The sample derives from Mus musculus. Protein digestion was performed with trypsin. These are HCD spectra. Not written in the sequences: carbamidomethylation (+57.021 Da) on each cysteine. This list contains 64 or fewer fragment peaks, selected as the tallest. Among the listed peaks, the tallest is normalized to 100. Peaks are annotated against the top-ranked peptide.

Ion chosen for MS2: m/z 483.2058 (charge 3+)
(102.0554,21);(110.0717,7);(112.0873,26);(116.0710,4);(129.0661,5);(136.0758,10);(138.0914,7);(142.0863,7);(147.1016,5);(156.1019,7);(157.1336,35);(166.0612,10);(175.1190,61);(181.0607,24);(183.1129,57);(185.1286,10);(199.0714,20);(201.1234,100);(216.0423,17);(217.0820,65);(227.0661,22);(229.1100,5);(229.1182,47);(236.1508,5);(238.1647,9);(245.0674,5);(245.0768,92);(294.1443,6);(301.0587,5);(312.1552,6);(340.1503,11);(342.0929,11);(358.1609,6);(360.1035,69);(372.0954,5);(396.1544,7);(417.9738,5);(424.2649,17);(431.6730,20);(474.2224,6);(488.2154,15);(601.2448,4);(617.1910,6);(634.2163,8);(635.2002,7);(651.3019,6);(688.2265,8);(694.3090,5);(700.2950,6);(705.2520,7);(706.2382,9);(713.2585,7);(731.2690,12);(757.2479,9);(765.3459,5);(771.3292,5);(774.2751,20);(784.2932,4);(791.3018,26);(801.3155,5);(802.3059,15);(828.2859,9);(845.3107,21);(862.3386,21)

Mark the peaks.
175.1190 [y1], 791.3018 [y5], 396.1544 [y5++], 862.3386 [y6], 431.6730 [y6++], 488.2154 [y7++], 229.1182 [b2], 358.1609 [b3], 474.2224 [y3-NH3], 774.2751 [y5-NH3], 845.3107 [y6-NH3], 601.2448 [y9-H2O++], 340.1503 [b3-H2O], 201.1234 [a2], 342.0929 [int(DED-H2O)], 360.1035 [int(DED)], 372.0954 [int(AGY(ph))], 617.1910 [int(GY(ph)CR)], 102.0554 [immonium E], 112.0873 [immonium R-NH3], 136.0758 [immonium Y], 216.0423 [immonium Y(ph)]

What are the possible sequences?
LDEDLAGY(ph)CRR, 0.99

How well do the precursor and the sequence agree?
Compared with the calculated m/z (483.2060), the error amounts to -0.5 ppm.

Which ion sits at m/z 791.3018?
mz=791.3018; ion=y5; description=the last 5 residues (GYCRR), charge 1+

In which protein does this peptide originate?
2',3'-cyclic-nucleotide 3'-phosphodiesterase (Cnp, P16330), residues 103 to 113.